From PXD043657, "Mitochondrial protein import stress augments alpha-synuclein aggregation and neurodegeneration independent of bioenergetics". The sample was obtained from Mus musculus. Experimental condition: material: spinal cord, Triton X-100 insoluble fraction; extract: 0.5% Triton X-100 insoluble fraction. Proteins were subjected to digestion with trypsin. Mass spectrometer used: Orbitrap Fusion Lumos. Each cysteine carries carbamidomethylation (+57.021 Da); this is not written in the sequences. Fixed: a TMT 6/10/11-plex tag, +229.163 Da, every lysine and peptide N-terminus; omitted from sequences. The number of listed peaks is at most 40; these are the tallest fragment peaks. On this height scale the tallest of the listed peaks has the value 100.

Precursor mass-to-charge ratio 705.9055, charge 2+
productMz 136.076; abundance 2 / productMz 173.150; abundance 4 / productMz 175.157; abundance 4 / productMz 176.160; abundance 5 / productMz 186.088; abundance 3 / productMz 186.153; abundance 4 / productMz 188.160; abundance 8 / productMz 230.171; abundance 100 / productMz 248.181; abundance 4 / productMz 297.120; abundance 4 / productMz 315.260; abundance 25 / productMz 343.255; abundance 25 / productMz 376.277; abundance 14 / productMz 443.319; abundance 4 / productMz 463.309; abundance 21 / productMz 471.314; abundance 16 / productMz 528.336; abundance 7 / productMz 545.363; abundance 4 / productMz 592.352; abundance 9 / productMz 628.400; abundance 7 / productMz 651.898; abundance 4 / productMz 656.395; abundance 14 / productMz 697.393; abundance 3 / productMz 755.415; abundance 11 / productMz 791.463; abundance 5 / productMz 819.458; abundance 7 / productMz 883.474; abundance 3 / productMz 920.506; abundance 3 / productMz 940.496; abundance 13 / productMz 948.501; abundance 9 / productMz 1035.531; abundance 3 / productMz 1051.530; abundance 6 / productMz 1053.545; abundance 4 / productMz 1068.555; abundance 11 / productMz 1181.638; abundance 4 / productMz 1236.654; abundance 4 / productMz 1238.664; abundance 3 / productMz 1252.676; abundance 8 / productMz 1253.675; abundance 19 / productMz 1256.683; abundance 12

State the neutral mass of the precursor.
The value is 1409.796 Da, the product of (m/z − 1.00728) and 2.

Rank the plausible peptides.
- IQGQYESK (99%)

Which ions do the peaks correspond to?
ion	m/z
immonium Y	136.08
QG internal	186.09
whole tag	230.17
a1+	315.26
b1+	343.26
y1+	376.28
a2+	443.32
y2+	463.31
b2+	471.31
b3+	528.34
y3+	592.35
a4+	628.40
b4+	656.40
p-NH3++	697.39
y4+	755.42
a5+	791.46
b5+	819.46
y5+	883.47
a6+	920.51
y6+	940.50
b6+	948.50
b7+	1035.53
y7-NH3+	1051.53
y7+	1068.56

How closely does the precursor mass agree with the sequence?
The m/z should be 705.9033 in theory, so the error is +3.1 ppm.

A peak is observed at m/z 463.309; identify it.
That peak, m/z 463.309, is y2+: the last 2 residues (SK), charge 1+.